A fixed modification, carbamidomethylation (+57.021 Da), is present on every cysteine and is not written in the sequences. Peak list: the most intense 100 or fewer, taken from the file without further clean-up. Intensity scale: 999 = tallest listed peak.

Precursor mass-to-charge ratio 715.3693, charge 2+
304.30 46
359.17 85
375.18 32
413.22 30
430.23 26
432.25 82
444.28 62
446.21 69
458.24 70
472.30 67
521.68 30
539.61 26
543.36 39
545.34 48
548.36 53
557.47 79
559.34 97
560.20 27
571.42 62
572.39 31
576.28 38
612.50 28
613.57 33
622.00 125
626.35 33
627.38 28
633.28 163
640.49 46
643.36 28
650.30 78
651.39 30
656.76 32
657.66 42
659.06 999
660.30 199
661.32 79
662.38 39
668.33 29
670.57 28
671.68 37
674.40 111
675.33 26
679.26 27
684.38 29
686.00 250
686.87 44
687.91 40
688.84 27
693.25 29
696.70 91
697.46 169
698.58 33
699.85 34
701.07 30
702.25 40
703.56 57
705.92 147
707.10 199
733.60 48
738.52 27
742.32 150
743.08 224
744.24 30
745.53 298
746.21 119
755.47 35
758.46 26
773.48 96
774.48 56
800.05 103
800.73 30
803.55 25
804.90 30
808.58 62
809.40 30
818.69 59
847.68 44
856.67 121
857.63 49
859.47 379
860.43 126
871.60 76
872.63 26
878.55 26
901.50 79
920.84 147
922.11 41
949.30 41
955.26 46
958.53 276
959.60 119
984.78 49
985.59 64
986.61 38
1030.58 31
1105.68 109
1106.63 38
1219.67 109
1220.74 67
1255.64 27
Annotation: 304.30 -> y2, 375.18 -> y3, 446.21 -> y4, 559.34 -> y5, 674.40 -> y6, 745.53 -> y7, 859.47 -> y8, 958.53 -> y9, 1105.68 -> y10, 1219.67 -> y11, 659.06 -> y12^2, 472.30 -> b4, 571.42 -> b5, 871.60 -> b8, 1255.64 -> b12, 738.52 -> b7-H2O, 444.28 -> a4, 543.36 -> a5, 560.20 -> y5 iso1, 572.39 -> b5 iso1, 675.33 -> y6 iso1, 860.43 -> y8 iso1, 872.63 -> b8 iso1, 959.60 -> y9 iso1, 1106.63 -> y10 iso1, 1220.74 -> y11 iso1
Best candidate: IPNFVNADIAAER
Match confidence: confident, 99%
Modifications: none
Molecular formula: C63H100N18O20
Calculated monoisotopic mass: 1428.7361 Da
Bonds covered: 12 of 12
Protein: Methenyltetrahydrofolate synthase domain-containing protein (CHLRE_13g587450v5, A0A2K3D0U3)
Species: Chlamydomonas reinhardtii
Observed mass: 1428.724 Da

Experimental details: The sample was taken from Chlamydomonas reinhardtii. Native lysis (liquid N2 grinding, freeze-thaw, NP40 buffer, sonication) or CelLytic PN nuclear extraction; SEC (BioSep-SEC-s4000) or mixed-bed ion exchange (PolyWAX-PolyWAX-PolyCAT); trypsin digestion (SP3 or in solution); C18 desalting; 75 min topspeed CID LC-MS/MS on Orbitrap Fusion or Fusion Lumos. Sample details: run type: fraction series; strain: UTEX 2337 (cell wall-less); material: whole cells; extract: nuclear extract (CelLytic PN kit); method: size exclusion fractionation (BioSep-SEC-s4000), Orbitrap Fusion; fraction: 34. The proteins were cleaved with trypsin. Fragment m/z values are accurate only to about 0.5.